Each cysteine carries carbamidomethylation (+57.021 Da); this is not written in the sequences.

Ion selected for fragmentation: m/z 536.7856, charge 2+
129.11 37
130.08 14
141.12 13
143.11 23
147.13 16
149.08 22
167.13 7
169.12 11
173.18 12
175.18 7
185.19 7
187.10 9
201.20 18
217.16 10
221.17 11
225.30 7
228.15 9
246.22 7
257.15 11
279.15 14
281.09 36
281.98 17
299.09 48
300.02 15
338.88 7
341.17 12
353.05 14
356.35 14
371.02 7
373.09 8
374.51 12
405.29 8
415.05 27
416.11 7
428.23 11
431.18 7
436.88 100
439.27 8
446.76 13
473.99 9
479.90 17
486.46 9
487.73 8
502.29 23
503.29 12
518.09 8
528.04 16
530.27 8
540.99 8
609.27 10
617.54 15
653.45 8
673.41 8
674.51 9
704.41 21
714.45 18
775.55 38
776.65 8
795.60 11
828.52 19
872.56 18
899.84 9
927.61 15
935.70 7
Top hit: LSPASDAGQVK (high)
PTMs: none
Calculated monoisotopic mass: 1071.5560 Da
Error: +0.6 ppm
Bond coverage: 9 of 10
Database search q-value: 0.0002
Order taken from the database: L1-S2
Labelled peaks:
129.11 37 y1-H2O
130.08 14 none
141.12 13 none
143.11 23 none
147.13 16 y1
149.08 22 none
167.13 7 none
169.12 11 none
173.18 12 a2
175.18 7 none
185.19 7 none
187.10 9 none
201.20 18 b2
217.16 10 none
221.17 11 none
225.30 7 none
228.15 9 y2-H2O
246.22 7 y2
257.15 11 none
279.15 14 none
281.09 36 none
281.98 17 none
299.09 48 none
300.02 15 none
338.88 7 none
341.17 12 none
353.05 14 y7++
356.35 14 y3-H2O
371.02 7 none
373.09 8 none
374.51 12 y3
405.29 8 none
415.05 27 none
416.11 7 none
428.23 11 none
431.18 7 y4
436.88 100 y9++
439.27 8 b5-NH3
446.76 13 none
473.99 9 none
479.90 17 none
486.46 9 none
487.73 8 none
502.29 23 y5
503.29 12 none
518.09 8 none
528.04 16 p-H2O++
530.27 8 none
540.99 8 none
609.27 10 none
617.54 15 y6
653.45 8 none
673.41 8 none
674.51 9 none
704.41 21 y7
714.45 18 none
775.55 38 y8
776.65 8 y8 isotope
795.60 11 none
828.52 19 none
872.56 18 y9
899.84 9 none
927.61 15 none
935.70 7 none

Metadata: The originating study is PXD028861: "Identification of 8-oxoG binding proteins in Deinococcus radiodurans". Taxonomy: Deinococcus radiodurans R1 = ATCC 13939 = DSM 20539. Conditions of this sample: strain: R1 (ATCC 13939); material: whole-cell lysate; genotype: wild type; treatment: 8-oxoG-modified RNA bait; medium: TGY; time: harvested at OD600 0.8; extract: RNA affinity pull-down eluate. Digestion protease: trypsin. How were the ions fragmented? By HCD. Fragment tolerance: 0.5 m/z.